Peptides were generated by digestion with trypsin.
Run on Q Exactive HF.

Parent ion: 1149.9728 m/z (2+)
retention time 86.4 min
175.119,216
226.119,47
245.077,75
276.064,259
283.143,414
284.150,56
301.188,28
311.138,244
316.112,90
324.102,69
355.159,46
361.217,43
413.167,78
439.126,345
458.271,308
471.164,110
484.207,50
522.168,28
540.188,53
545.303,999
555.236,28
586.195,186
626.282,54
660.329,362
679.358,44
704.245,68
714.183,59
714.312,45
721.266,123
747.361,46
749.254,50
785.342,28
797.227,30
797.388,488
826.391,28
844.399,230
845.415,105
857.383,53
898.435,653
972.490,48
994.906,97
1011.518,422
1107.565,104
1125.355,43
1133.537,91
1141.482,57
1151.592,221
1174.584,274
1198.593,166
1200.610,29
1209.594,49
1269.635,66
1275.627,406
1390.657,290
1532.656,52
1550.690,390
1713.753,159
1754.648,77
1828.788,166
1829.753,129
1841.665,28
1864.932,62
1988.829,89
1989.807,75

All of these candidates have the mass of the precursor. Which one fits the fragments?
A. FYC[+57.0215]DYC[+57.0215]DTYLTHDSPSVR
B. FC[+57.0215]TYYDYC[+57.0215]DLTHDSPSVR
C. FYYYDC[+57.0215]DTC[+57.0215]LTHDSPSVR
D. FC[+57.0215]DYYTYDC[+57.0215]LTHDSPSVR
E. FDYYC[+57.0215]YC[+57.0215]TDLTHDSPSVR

Answer: A (FYC[+57.0215]DYC[+57.0215]DTYLTHDSPSVR).

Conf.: 0.99
Assigned peaks: y1 = 175.119 | C[+57.0215]D internal = 276.064 | a2 = 283.143 | b2 = 311.138 | YC[+57.0215] internal = 324.102 | y3 = 361.217 | YC[+57.0215]D internal = 439.126 | y4 = 458.271 | b3 = 471.164 | y5 = 545.303 | b4 = 586.195 | y6 = 660.329 | a5 = 721.266 | b5 = 749.254 | y7 = 797.388 | y14^2 = 857.383 | y8 = 898.435 | y16^2 = 994.906 | y9 = 1011.518 | b8 = 1125.355 | y10 = 1174.584 | y11 = 1275.627 | y12 = 1390.657 | y13 = 1550.690 | y14 = 1713.753 | b13 = 1754.648 | y15 = 1828.788 | b14 = 1841.665 | y16 = 1988.829